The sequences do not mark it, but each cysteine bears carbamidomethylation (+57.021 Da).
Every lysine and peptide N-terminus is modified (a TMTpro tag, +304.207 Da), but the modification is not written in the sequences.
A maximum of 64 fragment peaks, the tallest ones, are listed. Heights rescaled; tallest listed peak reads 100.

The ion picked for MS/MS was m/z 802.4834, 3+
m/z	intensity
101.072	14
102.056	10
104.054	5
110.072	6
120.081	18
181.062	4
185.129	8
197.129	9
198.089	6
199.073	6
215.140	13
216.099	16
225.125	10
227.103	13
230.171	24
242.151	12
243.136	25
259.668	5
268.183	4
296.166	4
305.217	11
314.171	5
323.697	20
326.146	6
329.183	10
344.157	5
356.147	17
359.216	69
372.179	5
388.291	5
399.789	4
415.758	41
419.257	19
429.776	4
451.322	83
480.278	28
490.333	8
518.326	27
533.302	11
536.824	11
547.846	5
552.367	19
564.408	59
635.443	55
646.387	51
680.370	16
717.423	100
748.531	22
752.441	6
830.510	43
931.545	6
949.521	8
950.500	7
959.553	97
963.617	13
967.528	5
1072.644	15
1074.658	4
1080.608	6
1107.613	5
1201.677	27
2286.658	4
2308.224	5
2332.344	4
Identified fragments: [(451.322, "y1"), (564.408, "y2"), (635.443, "y3"), (748.531, "y4"), (963.617, "y6"), (419.257, "b1"), (518.326, "b2"), (646.387, "b3"), (717.423, "b4"), (830.510, "b5"), (959.553, "b6"), (1072.644, "b7"), (1201.677, "b8"), (1074.658, "y7-NH3"), (490.333, "a2"), (185.129, "internal-AL"), (198.089, "internal-QS-H2O"), (215.140, "internal-LE-CO"), (216.099, "internal-QS"), (225.125, "internal-LE-H2O"), (242.151, "internal-LQ"), (243.136, "internal-LE"), (314.171, "internal-ALE"), (326.146, "internal-QSQ-H2O"), (329.183, "internal-LQS"), (344.157, "internal-QSQ"), (372.179, "internal-EIE"), (101.072, "Imm-Q"), (102.056, "Imm-E"), (305.217, "intact tag")]
Peptide: NVQALEIELQSQLALK, 0.99
Modified residues: only the fixed ones
Chemical formula: C95[13C]14H187N23[15N]4O32
Error: +4.0 ppm
Intensity explained: 66%
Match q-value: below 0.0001
Protein's organism: Homo sapiens
Neutral mass: 2404.428 Da
Order not shown by the fragments: L9-Q10, S11-Q12

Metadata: The biological material was derived from Mus musculus. Cleavage enzyme: trypsin. MS instrument: Orbitrap Fusion Lumos.